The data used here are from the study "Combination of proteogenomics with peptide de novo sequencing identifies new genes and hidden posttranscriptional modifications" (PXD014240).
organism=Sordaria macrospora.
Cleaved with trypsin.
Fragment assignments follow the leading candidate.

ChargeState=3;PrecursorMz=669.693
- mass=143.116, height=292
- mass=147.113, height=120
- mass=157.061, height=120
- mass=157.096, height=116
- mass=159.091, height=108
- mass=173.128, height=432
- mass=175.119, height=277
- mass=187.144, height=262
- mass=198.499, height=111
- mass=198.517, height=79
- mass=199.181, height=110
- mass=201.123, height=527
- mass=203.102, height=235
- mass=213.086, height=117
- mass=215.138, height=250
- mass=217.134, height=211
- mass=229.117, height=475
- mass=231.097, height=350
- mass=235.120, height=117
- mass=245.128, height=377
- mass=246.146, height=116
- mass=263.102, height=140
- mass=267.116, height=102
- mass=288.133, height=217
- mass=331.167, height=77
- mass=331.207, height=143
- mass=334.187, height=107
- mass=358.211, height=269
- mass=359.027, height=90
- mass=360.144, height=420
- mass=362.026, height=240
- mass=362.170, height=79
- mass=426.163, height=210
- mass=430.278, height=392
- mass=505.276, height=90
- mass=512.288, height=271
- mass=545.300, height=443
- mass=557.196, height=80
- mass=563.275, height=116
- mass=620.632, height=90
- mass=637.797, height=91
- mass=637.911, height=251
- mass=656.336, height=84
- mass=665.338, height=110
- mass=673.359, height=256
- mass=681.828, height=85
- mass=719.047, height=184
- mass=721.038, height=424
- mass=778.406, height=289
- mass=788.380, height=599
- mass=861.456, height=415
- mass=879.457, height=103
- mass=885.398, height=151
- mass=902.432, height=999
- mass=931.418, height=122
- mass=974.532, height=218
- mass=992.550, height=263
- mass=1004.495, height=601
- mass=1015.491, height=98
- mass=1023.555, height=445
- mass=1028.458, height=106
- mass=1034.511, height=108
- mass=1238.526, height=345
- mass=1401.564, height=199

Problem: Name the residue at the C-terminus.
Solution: That is arginine (R).

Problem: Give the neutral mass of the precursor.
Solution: In daltons, 2006.057, from (m/z − 1.00728) × 3.

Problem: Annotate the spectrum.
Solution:
175.119 → y(1) +R
331.207 → y(3) +GV
430.278 → y(4) +V
545.300 → y(5) +D
673.359 → y(6) +Q
788.380 → y(7) +D
902.432 → y(8) +N
201.123 → b(2) +SI
665.338 → b(6)
879.457 → b(8) +IT
992.550 → b(9) +L
656.336 → y(6)-NH3
885.398 → y(8)-NH3
861.456 → b(8)-H2O
974.532 → b(9)-H2O
173.128 → a(2)
334.187 → internal-PHV

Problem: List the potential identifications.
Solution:
1) SIMPHVITLLNDQDVGVR (high, 99%)

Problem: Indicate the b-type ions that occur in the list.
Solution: b2, b6, b8 and b9.

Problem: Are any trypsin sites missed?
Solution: The peptide contains none.

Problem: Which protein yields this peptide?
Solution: Importin N-terminal domain-containing protein (SMACR_03371, A0A8S8ZXC8), residues 384 to 401.